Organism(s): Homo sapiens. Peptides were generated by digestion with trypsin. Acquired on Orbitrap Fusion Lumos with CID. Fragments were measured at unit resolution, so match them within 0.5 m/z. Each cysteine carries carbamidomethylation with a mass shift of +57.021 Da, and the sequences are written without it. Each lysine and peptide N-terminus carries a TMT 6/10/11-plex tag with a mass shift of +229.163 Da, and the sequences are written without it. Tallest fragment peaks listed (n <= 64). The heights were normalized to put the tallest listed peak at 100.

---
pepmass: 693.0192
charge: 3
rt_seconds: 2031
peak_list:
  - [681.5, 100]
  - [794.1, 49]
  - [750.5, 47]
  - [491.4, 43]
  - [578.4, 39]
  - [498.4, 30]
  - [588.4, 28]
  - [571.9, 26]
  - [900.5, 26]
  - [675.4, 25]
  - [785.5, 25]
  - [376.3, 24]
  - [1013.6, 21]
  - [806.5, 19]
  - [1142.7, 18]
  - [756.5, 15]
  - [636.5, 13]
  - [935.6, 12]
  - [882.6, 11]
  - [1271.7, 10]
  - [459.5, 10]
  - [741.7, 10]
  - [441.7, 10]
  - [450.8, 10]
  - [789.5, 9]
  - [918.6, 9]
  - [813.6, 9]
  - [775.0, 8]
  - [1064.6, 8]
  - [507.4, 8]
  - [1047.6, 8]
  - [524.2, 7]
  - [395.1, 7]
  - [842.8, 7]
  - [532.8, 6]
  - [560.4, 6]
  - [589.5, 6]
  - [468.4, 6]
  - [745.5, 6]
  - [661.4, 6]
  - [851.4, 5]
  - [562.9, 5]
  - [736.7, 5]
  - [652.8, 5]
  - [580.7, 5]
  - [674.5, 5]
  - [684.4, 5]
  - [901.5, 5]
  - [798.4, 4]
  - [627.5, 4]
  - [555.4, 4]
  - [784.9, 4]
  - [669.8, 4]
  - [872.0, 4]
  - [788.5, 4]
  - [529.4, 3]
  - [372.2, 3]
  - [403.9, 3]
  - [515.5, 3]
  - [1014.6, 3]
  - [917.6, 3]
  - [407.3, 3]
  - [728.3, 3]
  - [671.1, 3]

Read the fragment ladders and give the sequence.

Precursor: m/z 693.0192; charge: 3+; neutral mass: 2076.036 Da.

y ladder from the C-terminus, baseline water + proton = 19.018:
y1 376.3: +357.3 = K(+229.16)
y2 491.4: +115.1 = D
y3 578.4: +87.0 = S
y5 806.5: +228.1 = maybe D + L/I, or E + V, or M + P, or N + N; order not shown
y6 935.6: +129.1 = E
y7 1064.6: +129.0 = E
From: last y ion; to: whole peptide (MH+); difference: 1012.4 = an open gap

In the b series, reading runs from the N-terminus and begins at a proton (1.007):
b 588.4: +587.4 = an open gap
b 756.5: +168.1 = maybe A + P; order not shown
b 813.6: +57.1 = G
b 900.5: +86.9 = S
b 1013.6: +113.1 = L/I
b 1142.7: +129.1 = E
b 1271.7: +129.0 = E

Putting the steps together: <587.4><168.1>GSLEE<228.1>SDK. This is not a full sequence. Read L as L or I.

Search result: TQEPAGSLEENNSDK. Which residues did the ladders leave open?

The gap of 587.4 is (tmt)-TQE, calculated 587.312.
The gap of 168.1 is PA, calculated 168.090.
The gap of 228.1 is NN, calculated 228.086.
The peptide's calculated mass is 2076.038 Da.

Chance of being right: 0.99
Peak identities:
m/z 376.3: y1
m/z 403.9: y5²⁺
m/z 441.7: b7-H2O²⁺
m/z 450.8: b7²⁺
m/z 459.5: b2 or y6-H2O²⁺
m/z 468.4: y6²⁺
m/z 491.4: y2
m/z 498.4: b8-H2O²⁺
m/z 507.4: b8²⁺
m/z 532.8: y7²⁺
m/z 562.9: b9-H2O²⁺
m/z 571.9: b9²⁺
m/z 578.4: y3
m/z 588.4: b3
m/z 627.5: b10-H2O²⁺
m/z 636.5: b10²⁺
m/z 661.4: y10²⁺
m/z 674.5: y4-H2O
m/z 675.4: y4-NH3
m/z 684.4: b11-H2O²⁺
m/z 741.7: b12-H2O²⁺
m/z 745.5: y12²⁺
m/z 750.5: b12²⁺
m/z 756.5: b5
m/z 788.5: y5-H2O
m/z 789.5: y5-NH3
m/z 794.1: b13²⁺
m/z 806.5: y5
m/z 813.6: b6
m/z 851.4: b14²⁺
m/z 882.6: b7-H2O
m/z 900.5: b7
m/z 901.5: b7 isotope
m/z 917.6: y6-H2O
m/z 918.6: y6-NH3
m/z 935.6: y6
m/z 1013.6: b8
m/z 1014.6: b8 isotope
m/z 1064.6: y7
m/z 1142.7: b9
m/z 1271.7: b10